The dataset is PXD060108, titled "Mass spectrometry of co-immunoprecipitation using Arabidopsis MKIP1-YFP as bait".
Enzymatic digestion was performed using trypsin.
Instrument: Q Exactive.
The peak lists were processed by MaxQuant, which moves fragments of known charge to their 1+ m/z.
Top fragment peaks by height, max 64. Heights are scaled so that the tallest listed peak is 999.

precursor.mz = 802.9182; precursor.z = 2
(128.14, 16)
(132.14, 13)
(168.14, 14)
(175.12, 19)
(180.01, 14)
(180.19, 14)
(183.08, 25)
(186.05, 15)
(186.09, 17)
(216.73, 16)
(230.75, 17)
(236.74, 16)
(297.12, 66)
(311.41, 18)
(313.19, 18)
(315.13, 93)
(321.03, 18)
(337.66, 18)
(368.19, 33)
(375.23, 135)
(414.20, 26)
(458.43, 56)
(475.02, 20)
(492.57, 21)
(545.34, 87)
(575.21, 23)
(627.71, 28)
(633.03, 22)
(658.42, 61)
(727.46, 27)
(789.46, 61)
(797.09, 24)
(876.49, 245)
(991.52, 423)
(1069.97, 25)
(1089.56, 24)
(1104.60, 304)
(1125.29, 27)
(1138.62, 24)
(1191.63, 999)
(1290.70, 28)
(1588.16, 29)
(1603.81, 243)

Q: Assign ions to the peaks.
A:
175.12 y1
183.08 b2-18
186.09 internal AN
297.12 b3-18
315.13 b3
375.23 y3
414.20 b4
545.34 y5
658.42 y6
789.46 y7
876.49 y8
991.52 y9
1104.60 y10
1191.63 y11
1290.70 y12

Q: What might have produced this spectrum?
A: EANVSLDSMIAVSLR [99%]

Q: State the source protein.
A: Protein TIC110, chloroplastic (TIC110, Q8LPR9), residues 850 to 864; number of other genes with the same peptide: 3.

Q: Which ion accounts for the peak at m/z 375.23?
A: m/z 375.23 is labelled y3, which refers to the last 3 residues (SLR), charge 1+.

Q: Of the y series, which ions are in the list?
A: y1, y3, y5, y6, y7, y8, y9, y10, y11 and y12.

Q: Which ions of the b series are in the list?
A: b3 and b4.